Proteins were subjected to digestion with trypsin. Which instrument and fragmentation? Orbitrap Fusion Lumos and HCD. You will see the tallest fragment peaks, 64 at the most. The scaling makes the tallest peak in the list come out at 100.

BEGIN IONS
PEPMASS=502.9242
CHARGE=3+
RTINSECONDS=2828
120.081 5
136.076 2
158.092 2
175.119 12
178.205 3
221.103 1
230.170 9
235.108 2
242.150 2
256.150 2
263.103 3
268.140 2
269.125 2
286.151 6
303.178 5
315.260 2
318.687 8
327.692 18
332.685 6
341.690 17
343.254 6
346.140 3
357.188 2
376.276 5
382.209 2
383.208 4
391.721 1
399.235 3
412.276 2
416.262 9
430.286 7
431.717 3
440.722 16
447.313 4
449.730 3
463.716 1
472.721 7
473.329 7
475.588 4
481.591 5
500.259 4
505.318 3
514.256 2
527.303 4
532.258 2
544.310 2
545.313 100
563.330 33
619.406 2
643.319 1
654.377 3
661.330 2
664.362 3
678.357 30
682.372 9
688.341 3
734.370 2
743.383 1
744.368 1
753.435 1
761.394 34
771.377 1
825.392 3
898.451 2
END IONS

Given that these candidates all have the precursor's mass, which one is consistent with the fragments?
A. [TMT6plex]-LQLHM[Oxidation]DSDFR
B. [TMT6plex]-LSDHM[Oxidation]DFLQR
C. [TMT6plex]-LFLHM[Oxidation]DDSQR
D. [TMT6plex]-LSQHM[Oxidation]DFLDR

The peptide is [TMT6plex]-LSDHM[Oxidation]DFLQR (B).

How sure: confident, 99%
Ions assigned: b3 = 545.313 | y6-CH4SO = 761.394 | y4 = 563.330 | y5 = 678.357 | b4++ = 341.690 | y1 = 175.119 | y3 = 416.262 | intact tag = 230.170 | b4 = 682.372 | b6++ = 472.721 | b2 = 430.286 | y2-NH3 = 286.151 | b4-H2O++ = 332.685 | b1 = 343.254 | precursor-CH4SO+++ = 481.591 | immonium F = 120.081 | y2 = 303.178 | b3-H2O = 527.303 | a4 = 654.377 | int. DF = 263.103 | y6 = 825.392 | b4-H2O = 664.362 | y3-NH3 = 399.235 | a1 = 315.260 | y1-NH3 = 158.092 | y5-NH3 = 661.330 | int. DF-CO = 235.108 | y7-CH4SO = 898.451 | int. LQ = 242.150 | b2-H2O = 412.276 | b6-H2O++ = 463.716